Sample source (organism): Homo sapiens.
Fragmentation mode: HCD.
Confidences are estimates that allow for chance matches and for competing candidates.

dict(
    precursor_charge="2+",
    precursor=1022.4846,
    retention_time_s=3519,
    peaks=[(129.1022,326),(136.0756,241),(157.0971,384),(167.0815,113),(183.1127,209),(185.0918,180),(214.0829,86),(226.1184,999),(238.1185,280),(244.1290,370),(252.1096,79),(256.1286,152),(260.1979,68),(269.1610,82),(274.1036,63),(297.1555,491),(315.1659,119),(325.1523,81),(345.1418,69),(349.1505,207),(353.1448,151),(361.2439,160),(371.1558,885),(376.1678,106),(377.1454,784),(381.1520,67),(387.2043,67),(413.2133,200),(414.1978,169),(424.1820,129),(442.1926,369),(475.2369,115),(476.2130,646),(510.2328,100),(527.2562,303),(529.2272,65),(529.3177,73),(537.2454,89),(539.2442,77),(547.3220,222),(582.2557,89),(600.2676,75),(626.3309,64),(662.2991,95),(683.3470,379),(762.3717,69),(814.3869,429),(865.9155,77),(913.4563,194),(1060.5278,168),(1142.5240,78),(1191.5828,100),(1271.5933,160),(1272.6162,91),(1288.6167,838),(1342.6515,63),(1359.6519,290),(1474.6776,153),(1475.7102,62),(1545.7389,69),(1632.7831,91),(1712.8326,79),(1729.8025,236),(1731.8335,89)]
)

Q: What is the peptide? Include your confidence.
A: [Carbamyl]-ISAPSADAPMFVMGVNHEK, probability 0.99

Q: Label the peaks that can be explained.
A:
226.1184: b2-H2O+
371.1558: internal-PSAD
1288.6167: y11+
297.1555: b3-H2O+
814.3869: y7+
157.0971: b1+
683.3470: y6+
244.1290: b2+
442.1926: internal-PSADA
129.1022: a1+
527.2562: y4+
1359.6519: y12+
238.1185: internal-SAP-H2O
1729.8025: y16+
413.2133: y3+
913.4563: y8+
185.0918: internal-PS
1060.5278: y9+
1271.5933: y11-NH3+
1474.6776: y13+
256.1286: internal-SAP
315.1659: b3+
475.2369: internal-PMFV
167.0815: internal-PS-H2O
376.1678: internal-PMF
510.2328: y4-NH3+
252.1096: internal-NH
539.2442: internal-PSADAP
345.1418: internal-SADA
387.2043: internal-VMGV
381.1520: internal-NHE
626.3309: y5+
274.1036: internal-SAD

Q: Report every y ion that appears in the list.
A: y3, y4, y5, y6, y7, y8, y9, y11, y12, y13 and y16.